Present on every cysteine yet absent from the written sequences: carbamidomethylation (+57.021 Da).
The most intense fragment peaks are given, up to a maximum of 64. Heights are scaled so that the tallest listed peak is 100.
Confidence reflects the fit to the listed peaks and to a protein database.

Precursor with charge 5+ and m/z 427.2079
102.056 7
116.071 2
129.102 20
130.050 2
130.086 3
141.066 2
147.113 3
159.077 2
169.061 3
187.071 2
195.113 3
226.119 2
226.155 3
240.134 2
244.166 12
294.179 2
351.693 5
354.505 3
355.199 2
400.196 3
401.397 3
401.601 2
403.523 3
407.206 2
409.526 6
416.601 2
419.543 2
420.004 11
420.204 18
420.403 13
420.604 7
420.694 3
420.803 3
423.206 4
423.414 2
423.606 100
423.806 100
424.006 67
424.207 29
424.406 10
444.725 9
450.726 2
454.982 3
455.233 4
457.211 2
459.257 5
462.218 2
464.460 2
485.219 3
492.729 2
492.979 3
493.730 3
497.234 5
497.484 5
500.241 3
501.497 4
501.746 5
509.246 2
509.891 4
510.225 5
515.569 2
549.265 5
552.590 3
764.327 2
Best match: EGEKREEEKEGEDKSQPK, fairly high
Mods: none | Precursor error: +0.1 ppm | Backbone bonds with an ion: 9 of 17 | Protein's organism: Homo sapiens | Neutral mass: 2131.003 Da
Fragment assignments:
* 102.056 = a1
* 129.102 = y1-H2O
* 130.086 = y1-NH3
* 147.113 = y1
* 159.077 = a2
* 169.061 = b2-H2O
* 187.071 = b2
* 226.119 = int. QP
* 226.155 = y2-H2O
* 244.166 = y2
* 294.179 = y5²⁺
* 351.693 = y6²⁺
* 355.199 = y3-NH3
* 401.397 = y17⁵⁺
* 401.601 = y17⁵⁺ isotope
* 407.206 = y7-H2O²⁺
* 420.694 = b7-H2O²⁺
* 423.606 = precursor-H2O⁵⁺
* 423.806 = precursor-NH3⁵⁺
* 424.006 = precursor-NH3⁵⁺ isotope
* 424.207 = precursor-NH3⁵⁺ 2nd isotope
* 424.406 = precursor-NH3⁵⁺ 3rd isotope
* 444.725 = y8²⁺
* 459.257 = y4
* 485.219 = b8-H2O²⁺
* 500.241 = y9-H2O²⁺
* 509.246 = y9²⁺
* 549.265 = b9-H2O²⁺
* 764.327 = b13-H2O²⁺

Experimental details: Sampled organism(s): Homo sapiens. Experimental condition: strain: HEK293T; medium: DMEM with 10% fetal calf serum and 2 mM glutamine; method: Q Exactive, HCD, label-free. The peptides result from digestion with trypsin. Fragmentation by HCD.